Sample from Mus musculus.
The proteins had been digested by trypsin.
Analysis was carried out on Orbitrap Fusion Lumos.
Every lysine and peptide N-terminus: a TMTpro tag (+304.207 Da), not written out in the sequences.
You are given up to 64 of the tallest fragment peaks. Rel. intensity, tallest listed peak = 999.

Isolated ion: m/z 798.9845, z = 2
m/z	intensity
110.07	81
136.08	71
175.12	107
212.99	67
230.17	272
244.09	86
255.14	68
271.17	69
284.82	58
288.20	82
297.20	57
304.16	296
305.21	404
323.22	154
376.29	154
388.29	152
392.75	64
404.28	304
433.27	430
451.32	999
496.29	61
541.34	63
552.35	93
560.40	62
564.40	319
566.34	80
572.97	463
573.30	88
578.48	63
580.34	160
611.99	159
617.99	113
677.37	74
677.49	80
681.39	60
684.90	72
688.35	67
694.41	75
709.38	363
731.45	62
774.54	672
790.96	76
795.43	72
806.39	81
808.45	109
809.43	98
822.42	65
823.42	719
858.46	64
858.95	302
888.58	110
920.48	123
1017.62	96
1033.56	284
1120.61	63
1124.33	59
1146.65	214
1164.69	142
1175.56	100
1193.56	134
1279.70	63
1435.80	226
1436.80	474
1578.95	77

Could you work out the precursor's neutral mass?
1595.954 Da, calculated as (m/z − 1.00728) × 2.

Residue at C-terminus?
The residue is lysine (K).

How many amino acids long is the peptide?
Its length is 8 residues.

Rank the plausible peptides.
QFENPIIK, probability 99%

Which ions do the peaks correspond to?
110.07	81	unassigned
136.08	71	unassigned
175.12	107	unassigned
212.99	67	unassigned
230.17	272	unassigned
244.09	86	internal EN
255.14	68	unassigned
271.17	69	unassigned
284.82	58	unassigned
288.20	82	unassigned
297.20	57	unassigned
304.16	296	unassigned
305.21	404	tag ion
323.22	154	unassigned
376.29	154	unassigned
388.29	152	unassigned
392.75	64	unassigned
404.28	304	unassigned
433.27	430	b1
451.32	999	y1
496.29	61	unassigned
541.34	63	unassigned
552.35	93	a2
560.40	62	unassigned
564.40	319	y2
566.34	80	unassigned
572.97	463	unassigned
573.30	88	unassigned
578.48	63	unassigned
580.34	160	b2
611.99	159	unassigned
617.99	113	unassigned
677.37	74	unassigned
677.49	80	y3
681.39	60	a3
684.90	72	unassigned
688.35	67	unassigned
694.41	75	unassigned
709.38	363	b3
731.45	62	unassigned
774.54	672	y4
790.96	76	unassigned
795.43	72	a4
806.39	81	b4-NH3
808.45	109	unassigned
809.43	98	unassigned
822.42	65	unassigned
823.42	719	b4
858.46	64	unassigned
858.95	302	unassigned
888.58	110	y5
920.48	123	b5
1017.62	96	y6
1033.56	284	b6
1120.61	63	unassigned
1124.33	59	unassigned
1146.65	214	b7
1164.69	142	y7
1175.56	100	unassigned
1193.56	134	unassigned
1279.70	63	unassigned
1435.80	226	unassigned
1436.80	474	unassigned
1578.95	77	unassigned

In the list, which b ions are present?
b1, b2, b3, b4, b5, b6 and b7.

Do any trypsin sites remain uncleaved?
Zero missed sites.

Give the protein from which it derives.
E3 ubiquitin-protein ligase makorin-2 (Mkrn2, Q9ERV1), residues 279 to 286.

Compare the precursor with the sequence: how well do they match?
The error is +0.8 ppm, given a calculated m/z of 798.9839.